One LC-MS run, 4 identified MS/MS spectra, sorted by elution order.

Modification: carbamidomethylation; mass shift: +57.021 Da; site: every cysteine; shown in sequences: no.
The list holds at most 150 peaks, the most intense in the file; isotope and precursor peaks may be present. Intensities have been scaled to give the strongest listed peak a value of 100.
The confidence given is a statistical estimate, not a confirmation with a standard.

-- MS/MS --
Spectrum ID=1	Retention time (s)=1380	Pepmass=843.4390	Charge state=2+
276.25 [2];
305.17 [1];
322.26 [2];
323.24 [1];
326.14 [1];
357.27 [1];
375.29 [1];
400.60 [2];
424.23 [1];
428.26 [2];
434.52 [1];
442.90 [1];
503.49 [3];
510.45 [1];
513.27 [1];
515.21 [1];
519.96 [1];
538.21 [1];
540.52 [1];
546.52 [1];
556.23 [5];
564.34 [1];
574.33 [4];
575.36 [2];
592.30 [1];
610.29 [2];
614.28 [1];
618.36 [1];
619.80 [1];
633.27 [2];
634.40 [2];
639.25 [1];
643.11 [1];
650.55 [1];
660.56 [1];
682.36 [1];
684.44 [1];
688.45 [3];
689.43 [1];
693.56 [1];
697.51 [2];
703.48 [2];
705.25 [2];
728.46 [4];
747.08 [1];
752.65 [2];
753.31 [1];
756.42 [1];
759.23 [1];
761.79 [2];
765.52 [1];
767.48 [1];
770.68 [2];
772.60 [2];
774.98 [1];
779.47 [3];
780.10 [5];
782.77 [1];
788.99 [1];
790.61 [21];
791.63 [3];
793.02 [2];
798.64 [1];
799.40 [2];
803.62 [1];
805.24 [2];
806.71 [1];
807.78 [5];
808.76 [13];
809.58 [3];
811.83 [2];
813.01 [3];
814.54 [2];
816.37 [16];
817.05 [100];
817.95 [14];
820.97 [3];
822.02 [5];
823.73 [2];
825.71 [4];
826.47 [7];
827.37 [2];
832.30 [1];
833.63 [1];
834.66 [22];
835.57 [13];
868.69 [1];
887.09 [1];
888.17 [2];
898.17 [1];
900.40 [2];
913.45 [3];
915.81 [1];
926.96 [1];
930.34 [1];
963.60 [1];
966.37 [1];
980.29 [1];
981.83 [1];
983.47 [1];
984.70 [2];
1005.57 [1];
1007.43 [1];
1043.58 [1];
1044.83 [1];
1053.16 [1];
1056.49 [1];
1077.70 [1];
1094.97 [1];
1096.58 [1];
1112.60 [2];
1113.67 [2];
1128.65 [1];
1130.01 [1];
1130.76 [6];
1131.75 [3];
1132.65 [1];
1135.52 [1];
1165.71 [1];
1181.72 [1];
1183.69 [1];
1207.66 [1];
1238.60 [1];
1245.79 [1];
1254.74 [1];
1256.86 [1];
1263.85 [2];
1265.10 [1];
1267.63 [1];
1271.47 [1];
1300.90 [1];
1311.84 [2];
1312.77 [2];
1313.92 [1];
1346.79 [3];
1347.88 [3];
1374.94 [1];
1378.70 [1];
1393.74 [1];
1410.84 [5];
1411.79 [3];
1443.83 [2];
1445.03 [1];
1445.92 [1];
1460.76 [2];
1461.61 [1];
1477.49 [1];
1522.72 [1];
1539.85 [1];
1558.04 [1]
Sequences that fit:
1) KPNTDSLNLEAAGVEK	99%
Modified residues: none; Neutral mass: 1684.863 Da
Peak identities:
503.49	y5
556.23	b5
574.33	y6
575.36	y6 iso1
728.46	a7
779.47	y15++
816.37	y8
834.66	precursor-H2O++
913.45	y9-NH3
1113.67	y11-NH3
1130.76	y11
1131.75	y11 iso1
1311.84	b13
1312.77	b13 iso1
1346.79	y13
1410.84	b14
1411.79	b14 iso1
1460.76	y14
1461.61	y14 iso1

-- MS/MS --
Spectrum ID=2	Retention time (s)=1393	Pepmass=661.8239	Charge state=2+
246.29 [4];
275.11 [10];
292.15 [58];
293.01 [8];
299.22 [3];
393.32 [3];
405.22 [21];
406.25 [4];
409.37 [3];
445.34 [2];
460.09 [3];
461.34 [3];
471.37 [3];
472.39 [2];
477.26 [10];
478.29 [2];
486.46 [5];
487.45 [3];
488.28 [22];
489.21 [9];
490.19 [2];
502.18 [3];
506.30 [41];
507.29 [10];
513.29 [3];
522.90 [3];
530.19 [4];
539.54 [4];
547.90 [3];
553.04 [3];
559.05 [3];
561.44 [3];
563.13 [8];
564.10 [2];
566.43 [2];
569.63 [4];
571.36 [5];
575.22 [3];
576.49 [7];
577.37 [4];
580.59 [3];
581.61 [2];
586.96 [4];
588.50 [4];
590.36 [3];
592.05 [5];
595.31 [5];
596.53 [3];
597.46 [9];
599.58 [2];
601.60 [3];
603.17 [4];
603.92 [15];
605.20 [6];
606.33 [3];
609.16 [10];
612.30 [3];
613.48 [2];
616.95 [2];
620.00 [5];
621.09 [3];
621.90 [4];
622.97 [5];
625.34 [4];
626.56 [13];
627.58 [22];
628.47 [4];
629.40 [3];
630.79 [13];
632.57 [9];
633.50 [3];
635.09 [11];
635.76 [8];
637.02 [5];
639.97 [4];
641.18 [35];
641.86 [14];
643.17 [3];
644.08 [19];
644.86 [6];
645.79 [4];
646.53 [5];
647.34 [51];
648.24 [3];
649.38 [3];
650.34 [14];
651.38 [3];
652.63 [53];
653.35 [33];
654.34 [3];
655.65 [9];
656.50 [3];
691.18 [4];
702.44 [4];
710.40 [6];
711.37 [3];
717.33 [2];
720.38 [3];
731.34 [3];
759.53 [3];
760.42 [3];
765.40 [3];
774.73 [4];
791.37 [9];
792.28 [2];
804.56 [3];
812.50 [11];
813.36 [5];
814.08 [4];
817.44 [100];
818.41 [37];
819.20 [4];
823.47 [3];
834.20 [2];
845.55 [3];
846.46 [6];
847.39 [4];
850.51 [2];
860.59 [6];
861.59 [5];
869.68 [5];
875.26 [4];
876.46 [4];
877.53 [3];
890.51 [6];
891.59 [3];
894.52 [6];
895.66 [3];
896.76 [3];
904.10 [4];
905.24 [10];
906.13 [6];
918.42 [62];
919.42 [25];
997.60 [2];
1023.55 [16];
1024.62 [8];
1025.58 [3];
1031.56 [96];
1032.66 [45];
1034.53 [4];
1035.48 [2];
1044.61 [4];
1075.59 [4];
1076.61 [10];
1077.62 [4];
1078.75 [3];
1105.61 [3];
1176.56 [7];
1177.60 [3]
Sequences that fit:
1) YQLTPQDGMAAK	99%
Modified residues: none; Neutral mass: 1321.633 Da
Peak identities:
275.11	b2-NH3
292.15	b2
405.22	b3
406.25	b3 iso1
477.26	y5
488.28	b4-H2O
506.30	b4
507.29	b4 iso1
652.63	precursor-H2O++
720.38	y7
731.34	b6
817.44	y8
818.41	y8 iso1
846.46	b7
847.39	b7 iso1
918.42	y9
919.42	y9 iso1
1031.56	y10
1032.66	y10 iso1
1034.53	b9
1035.48	b9 iso1
1105.61	b10
1176.56	b11
1177.60	b11 iso1

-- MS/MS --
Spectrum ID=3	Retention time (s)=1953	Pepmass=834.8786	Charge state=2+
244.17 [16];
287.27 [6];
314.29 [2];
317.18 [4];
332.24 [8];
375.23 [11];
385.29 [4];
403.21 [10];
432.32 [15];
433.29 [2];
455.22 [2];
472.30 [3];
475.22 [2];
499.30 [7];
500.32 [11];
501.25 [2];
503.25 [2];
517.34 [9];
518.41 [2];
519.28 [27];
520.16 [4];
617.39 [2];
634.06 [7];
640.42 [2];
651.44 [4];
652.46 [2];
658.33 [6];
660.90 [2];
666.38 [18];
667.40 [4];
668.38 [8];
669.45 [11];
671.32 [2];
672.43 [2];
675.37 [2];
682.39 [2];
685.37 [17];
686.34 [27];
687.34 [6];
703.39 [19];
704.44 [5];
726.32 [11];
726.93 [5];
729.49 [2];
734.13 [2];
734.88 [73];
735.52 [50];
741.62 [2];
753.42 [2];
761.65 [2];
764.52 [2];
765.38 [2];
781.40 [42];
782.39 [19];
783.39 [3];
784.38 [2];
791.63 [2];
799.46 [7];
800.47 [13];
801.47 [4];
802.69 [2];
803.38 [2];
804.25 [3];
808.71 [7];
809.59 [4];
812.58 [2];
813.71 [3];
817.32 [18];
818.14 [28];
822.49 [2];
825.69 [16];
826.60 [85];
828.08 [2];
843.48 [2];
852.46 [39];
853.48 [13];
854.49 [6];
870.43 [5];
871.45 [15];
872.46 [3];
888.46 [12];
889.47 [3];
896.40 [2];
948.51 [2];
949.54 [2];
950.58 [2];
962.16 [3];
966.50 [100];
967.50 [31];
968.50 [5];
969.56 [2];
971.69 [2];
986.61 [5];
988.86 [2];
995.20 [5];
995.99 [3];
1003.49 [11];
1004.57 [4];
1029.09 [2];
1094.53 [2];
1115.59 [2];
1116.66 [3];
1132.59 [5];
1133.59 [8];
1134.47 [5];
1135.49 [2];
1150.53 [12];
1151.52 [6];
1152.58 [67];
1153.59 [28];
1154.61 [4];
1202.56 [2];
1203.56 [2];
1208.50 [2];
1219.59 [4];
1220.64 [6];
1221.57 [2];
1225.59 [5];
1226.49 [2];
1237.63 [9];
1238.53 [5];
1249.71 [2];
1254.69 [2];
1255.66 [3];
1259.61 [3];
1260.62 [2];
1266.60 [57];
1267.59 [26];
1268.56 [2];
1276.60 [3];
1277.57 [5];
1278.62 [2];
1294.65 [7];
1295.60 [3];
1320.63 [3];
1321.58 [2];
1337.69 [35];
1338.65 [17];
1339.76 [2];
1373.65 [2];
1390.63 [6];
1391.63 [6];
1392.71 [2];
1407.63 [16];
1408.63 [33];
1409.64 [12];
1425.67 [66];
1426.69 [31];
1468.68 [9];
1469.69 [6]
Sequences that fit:
1) SIMANWNADFSGMPK	99%
Modified residues: none; Neutral mass: 1667.743 Da
Peak identities:
244.17	y2
314.29	b3-H2O
332.24	b3
375.23	y3
385.29	b4-H2O
403.21	b4
432.32	y4
433.29	y4 iso1
499.30	b5-H2O
500.32	b5-NH3
517.34	b5
518.41	b5 iso1
519.28	y5
520.16	y5 iso1
666.38	y6
667.40	y6 iso1
669.45	y12++
685.37	b6-H2O
686.34	b6-NH3
687.34	b6-NH3 iso1
703.39	b6
704.44	b6 iso1
734.88	y13++
781.40	y7
782.39	y7 iso1
799.46	b7-H2O
800.47	b7-NH3
801.47	b7-NH3 iso1
817.32	b7
852.46	y8
853.48	y8 iso1
870.43	b8-H2O
871.45	b8-NH3
872.46	b8-NH3 iso1
888.46	b8
889.47	b8 iso1
949.54	y9-NH3
966.50	y9
967.50	y9 iso1
1003.49	b9
1004.57	b9 iso1
1132.59	b10-H2O
1133.59	b10-NH3
1150.53	b10
1151.52	b10 iso1
1152.58	y10
1153.59	y10 iso1
1219.59	b11-H2O
1220.64	b11-NH3
1221.57	b11-NH3 iso1
1237.63	b11
1238.53	b11 iso1
1266.60	y11
1267.59	y11 iso1
1276.60	b12-H2O
1277.57	b12-NH3
1278.62	b12-NH3 iso1
1294.65	b12
1295.60	b12 iso1
1320.63	y12-NH3
1321.58	y12-NH3 iso1
1337.69	y12
1338.65	y12 iso1
1407.63	b13-H2O
1408.63	b13-NH3
1409.64	b13-NH3 iso1
1425.67	b13
1426.69	b13 iso1
1468.68	y13
1469.69	y13 iso1

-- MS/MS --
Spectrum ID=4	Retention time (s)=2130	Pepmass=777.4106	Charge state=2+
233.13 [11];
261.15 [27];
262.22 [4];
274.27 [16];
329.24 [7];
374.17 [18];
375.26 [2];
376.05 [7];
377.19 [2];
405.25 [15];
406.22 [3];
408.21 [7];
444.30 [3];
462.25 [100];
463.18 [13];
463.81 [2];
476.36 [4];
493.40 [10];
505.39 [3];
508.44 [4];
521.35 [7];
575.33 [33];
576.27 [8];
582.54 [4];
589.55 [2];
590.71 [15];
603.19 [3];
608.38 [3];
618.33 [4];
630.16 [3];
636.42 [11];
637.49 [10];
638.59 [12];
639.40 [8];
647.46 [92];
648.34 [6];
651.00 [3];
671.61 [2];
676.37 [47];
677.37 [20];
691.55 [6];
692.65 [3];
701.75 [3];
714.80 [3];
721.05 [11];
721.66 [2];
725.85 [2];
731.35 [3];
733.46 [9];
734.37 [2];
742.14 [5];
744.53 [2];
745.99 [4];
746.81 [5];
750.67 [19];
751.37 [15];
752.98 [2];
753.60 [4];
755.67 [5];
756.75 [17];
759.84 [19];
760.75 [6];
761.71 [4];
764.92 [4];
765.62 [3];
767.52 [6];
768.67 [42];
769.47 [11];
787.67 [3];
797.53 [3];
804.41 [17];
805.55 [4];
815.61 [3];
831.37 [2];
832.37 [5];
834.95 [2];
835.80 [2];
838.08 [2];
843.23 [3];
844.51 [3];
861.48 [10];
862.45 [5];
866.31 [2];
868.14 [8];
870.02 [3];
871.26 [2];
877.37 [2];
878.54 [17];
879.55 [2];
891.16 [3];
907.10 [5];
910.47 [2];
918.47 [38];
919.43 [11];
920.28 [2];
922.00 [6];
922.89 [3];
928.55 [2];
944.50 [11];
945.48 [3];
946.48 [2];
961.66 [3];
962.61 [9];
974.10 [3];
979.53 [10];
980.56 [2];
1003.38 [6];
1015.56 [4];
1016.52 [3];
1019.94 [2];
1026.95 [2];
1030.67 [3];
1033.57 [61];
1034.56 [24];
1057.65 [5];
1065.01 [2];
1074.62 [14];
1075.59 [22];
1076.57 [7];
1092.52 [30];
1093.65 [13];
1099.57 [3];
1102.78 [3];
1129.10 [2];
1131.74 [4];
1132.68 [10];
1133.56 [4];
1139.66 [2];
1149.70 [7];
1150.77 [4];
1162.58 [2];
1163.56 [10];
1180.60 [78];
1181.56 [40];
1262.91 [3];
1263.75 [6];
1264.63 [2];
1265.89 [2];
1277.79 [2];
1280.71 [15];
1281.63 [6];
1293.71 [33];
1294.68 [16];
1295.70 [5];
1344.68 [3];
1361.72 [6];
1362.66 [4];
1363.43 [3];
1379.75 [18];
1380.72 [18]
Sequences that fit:
1) IFLFDNQTLGMVR	99%
Modified residues: none; Neutral mass: 1552.807 Da
Peak identities:
233.13	a2
261.15	b2
274.27	y2
374.17	b3
375.26	b3 iso1
405.25	y3
406.22	y3 iso1
462.25	y4
463.18	y4 iso1
493.40	a4
521.35	b4
575.33	y5
576.27	y5 iso1
590.71	y10++
608.38	a5
618.33	b5-H2O
636.42	b5
647.46	y11++
676.37	y6
677.37	y6 iso1
721.05	y12++
733.46	b6-NH3
734.37	b6-NH3 iso1
768.67	precursor-H2O++
804.41	y7
805.55	y7 iso1
861.48	b7-NH3
862.45	b7-NH3 iso1
878.54	b7
879.55	b7 iso1
918.47	y8
919.43	y8 iso1
979.53	b8
980.56	b8 iso1
1015.56	y9-H2O
1033.57	y9
1034.56	y9 iso1
1074.62	b9-H2O
1075.59	b9-NH3
1076.57	b9-NH3 iso1
1092.52	b9
1093.65	b9 iso1
1149.70	b10
1150.77	b10 iso1
1162.58	y10-H2O
1163.56	y10-NH3
1180.60	y10
1181.56	y10 iso1
1280.71	b11
1281.63	b11 iso1
1293.71	y11
1294.68	y11 iso1
1361.72	b12-H2O
1379.75	b12
1380.72	b12 iso1

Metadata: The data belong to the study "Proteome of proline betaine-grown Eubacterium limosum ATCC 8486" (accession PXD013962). The sample is from Eubacterium limosum. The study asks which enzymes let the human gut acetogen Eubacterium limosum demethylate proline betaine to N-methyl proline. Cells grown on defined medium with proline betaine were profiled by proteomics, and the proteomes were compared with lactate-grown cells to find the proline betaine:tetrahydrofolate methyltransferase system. The sample: strain: ATCC 8486; material: cells; medium: defined medium with 50 mM proline betaine; treatment: growth substrate proline betaine. Peptides were generated by digestion with trypsin. Acquisition instrument: Orbitrap Fusion. Expect fragment mass errors of up to 0.5 m/z.